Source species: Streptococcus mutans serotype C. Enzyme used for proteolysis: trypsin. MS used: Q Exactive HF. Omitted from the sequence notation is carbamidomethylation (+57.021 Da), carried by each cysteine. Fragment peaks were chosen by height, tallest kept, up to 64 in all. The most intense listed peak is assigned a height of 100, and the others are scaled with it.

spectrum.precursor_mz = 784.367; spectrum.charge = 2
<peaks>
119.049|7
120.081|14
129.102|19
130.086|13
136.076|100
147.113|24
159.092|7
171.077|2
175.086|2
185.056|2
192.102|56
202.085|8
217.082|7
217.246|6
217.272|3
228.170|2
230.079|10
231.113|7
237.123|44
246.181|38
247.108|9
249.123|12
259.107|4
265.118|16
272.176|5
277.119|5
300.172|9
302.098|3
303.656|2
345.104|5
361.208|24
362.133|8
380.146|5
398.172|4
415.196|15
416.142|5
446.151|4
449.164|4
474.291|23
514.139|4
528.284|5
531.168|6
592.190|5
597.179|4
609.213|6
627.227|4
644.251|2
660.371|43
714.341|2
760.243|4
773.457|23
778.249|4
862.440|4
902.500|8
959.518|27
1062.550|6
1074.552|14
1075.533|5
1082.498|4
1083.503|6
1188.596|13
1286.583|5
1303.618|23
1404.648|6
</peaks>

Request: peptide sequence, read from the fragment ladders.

In neutral form, the 2+ precursor at m/z 784.367 has a mass of 1566.719 Da.

In the y series, reading runs from the C-terminus and begins at water plus a proton (19.018):
y1 147.113: +128.095 = K
y2 246.181: +99.068 = V
y3 361.208: +115.027 = D
y4 474.291: +113.083 = L/I
y5 660.371: +186.080 = W
y6 773.457: +113.086 = L/I
y7 902.500: +129.043 = E
y8 959.518: +57.018 = G
y9 1074.552: +115.034 = D
y10 1188.596: +114.044 = N
y11 1303.618: +115.022 = D
y12 1404.648: +101.030 = T
Final y -> MH+: 163.08 = Y

b ladder as read from the N-terminus, with a proton (1.007) as the base:
b2 265.118: +264.111 = possibly T + Y
b3 380.146: +115.028 = D
b5 609.213: +229.067 = possibly D + N

The matched peptide is YTDNDGEIWLDVK, calculated mass 1566.720 Da. Note that the steps do not separate L from I.

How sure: secure, 99%
Ion assignments:
mz,ion
136.076,imm(Y)
237.123,a2
660.371,y5
246.181,y2
959.518,y8
361.208,y3
147.113,y1
773.457,y6
1303.618,y11
474.291,y4
129.102,y1-H2O
265.118,b2
415.196,internal WLD
1074.552,y9
1188.596,y10
130.086,y1-NH3
230.079,internal DN
300.172,internal IW
247.108,b2-H2O
902.500,y7
362.133,b3-H2O
159.092,imm(W)
217.082,internal TD
609.213,b5
1404.648,y12
416.142,internal NDGE
272.176,internal IW-CO
592.190,b5-NH3
1286.583,y11-NH3
528.284,internal IWLD
380.146,b3
345.104,internal DND
446.151,internal TDND
778.249,b7-NH3
302.098,internal DGE
228.170,y2-H2O